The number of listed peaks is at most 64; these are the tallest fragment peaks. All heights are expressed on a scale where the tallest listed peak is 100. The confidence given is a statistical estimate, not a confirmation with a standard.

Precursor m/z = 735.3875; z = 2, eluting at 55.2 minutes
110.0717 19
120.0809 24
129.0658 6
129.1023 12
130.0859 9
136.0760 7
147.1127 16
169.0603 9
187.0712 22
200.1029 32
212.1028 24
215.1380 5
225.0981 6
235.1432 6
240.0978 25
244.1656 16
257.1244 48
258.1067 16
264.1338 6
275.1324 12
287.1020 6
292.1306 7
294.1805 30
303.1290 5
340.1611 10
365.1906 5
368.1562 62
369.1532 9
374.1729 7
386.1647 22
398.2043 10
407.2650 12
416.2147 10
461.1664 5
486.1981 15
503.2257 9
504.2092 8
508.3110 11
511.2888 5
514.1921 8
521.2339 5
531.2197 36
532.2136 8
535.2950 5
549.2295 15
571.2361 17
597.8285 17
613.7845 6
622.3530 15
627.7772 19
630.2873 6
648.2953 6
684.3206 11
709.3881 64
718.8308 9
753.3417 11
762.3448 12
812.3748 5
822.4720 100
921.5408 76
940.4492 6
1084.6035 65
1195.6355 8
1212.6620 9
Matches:
* EGAQYVLSNTLFK, very high, 99%
Modified residues: none
Precursor mass error: +2.9 ppm
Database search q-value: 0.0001
Protein: Lipocalin/cytosolic fatty-acid binding domain-containing protein (PSYICH_LOCUS10249, A0A9P0CXM5)
Residues: 48-60
Species: Psylliodes chrysocephalus
Stretches of unproven order: E1-G2
Matched peaks: 120.0809 -> imm F, 129.0658 -> internal GA, 129.1023 -> y(1)-H2O, 130.0859 -> y(1)-NH3, 136.0760 -> imm Y, 147.1127 -> y(1), 169.0603 -> b(2)-H2O, 187.0712 -> b(2), 200.1029 -> internal AQ, 215.1380 -> internal TL, 240.0978 -> b(3)-H2O, 257.1244 -> internal GAQ, 258.1067 -> b(3), 264.1338 -> internal QY-CO, 292.1306 -> internal QY, 294.1805 -> y(2), 303.1290 -> internal SNT, 368.1562 -> b(4)-H2O, 386.1647 -> b(4), 407.2650 -> y(3), 416.2147 -> internal LSNT, 508.3110 -> y(4), 521.2339 -> a(5), 531.2197 -> b(5)-H2O, 549.2295 -> b(5), 597.8285 -> y(10)-H2O++, 622.3530 -> y(5), 630.2873 -> b(6)-H2O, 648.2953 -> b(6), 709.3881 -> y(6), 822.4720 -> y(7), 921.5408 -> y(8), 1084.6035 -> y(9), 1195.6355 -> y(10)-NH3, 1212.6620 -> y(10)

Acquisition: The sample originates from Psylliodes chrysocephalus. Conditions of this sample: material: whole body, adult females (pool of 4). Digested with trypsin. Fragmentation by HCD; spectra measured on Q Exactive.